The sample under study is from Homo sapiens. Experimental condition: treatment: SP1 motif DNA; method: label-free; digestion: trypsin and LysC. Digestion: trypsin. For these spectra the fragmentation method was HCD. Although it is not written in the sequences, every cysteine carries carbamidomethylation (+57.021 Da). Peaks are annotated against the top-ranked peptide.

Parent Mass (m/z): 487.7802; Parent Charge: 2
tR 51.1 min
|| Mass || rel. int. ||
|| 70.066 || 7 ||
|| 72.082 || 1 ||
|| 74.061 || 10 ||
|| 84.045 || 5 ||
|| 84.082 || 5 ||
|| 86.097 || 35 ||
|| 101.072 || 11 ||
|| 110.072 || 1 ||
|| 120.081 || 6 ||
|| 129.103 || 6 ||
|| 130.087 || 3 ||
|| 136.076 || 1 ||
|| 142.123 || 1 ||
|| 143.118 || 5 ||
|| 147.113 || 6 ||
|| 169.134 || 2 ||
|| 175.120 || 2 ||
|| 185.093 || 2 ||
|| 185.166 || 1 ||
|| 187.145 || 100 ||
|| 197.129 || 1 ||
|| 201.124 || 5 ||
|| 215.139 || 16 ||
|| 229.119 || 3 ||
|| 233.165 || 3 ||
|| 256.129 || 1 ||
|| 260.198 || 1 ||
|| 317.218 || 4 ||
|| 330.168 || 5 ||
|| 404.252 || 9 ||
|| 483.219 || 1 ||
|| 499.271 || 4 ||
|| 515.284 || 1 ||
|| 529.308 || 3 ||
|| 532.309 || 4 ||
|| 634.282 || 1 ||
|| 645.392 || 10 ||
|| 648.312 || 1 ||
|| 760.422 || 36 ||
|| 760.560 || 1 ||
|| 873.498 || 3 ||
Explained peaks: 187.145 [a2] | 760.422 [y7] | 86.097 [L/I immonium] | 215.139 [b2] | 101.072 [Q immonium] | 645.392 [y6] | 74.061 [a1] | 404.252 [y4] | 147.113 [y1] | 129.103 [y1-H2O] | 84.045 [Q-NH3 immonium] | 84.082 [K-NH3 immonium] | 330.168 [b3] | 201.124 [internal LD-CO] | 317.218 [y3] | 532.309 [y5] | 229.119 [internal LD] | 130.087 [y1-NH3] | 873.498 [y8] | 515.284 [y5-NH3] | 197.129 [b2-H2O] | 260.198 [y2]
Sequences that fit: {"TLDLQSGLK": "99%"}
Mods: none
Formula: C42H75N11O15
Theoretical neutral mass: 973.5444 Da
Error: +1.5 ppm
Intensity explained: 86%
Protein: Zinc finger protein 106 (ZNF106, Q9H2Y7)
Species: Homo sapiens